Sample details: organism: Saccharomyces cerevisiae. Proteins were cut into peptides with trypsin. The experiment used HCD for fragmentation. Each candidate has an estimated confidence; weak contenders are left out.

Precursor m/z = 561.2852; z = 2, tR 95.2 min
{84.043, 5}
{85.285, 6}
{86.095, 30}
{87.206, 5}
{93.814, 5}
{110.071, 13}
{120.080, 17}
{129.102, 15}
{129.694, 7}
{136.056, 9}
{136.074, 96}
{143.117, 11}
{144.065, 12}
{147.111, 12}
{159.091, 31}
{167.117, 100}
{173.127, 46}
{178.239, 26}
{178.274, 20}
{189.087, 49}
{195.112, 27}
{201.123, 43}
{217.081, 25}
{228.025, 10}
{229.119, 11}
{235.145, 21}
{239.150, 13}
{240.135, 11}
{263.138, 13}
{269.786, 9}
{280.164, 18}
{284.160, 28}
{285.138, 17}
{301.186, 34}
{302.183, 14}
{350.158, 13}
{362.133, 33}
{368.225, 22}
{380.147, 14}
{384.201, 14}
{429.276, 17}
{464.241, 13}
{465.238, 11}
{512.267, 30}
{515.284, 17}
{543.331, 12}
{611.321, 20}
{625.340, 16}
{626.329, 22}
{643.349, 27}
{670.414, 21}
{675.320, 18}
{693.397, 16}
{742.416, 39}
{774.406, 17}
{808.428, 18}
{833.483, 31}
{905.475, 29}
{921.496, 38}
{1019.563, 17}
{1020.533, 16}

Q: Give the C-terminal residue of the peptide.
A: Leucine or isoleucine, i.e. L/I.

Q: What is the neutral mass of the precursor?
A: Using (m/z − 1.00728) × 2, the mass is 1120.556 Da.

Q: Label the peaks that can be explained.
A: 368.225: y3; 515.284: y4; 643.349: y5; 742.416: y6; 905.475: y7; 217.081: b2; 380.147: b3; 626.329: y5-NH3; 362.133: b3-H2O; 189.087: a2; 384.201: int(FHV); 84.043: immonium Q-NH3; 86.095: immonium L/I; 110.071: immonium H; 120.080: immonium F; 136.074: immonium Y

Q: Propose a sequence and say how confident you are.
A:
#1 DTYVQFHVL - 98%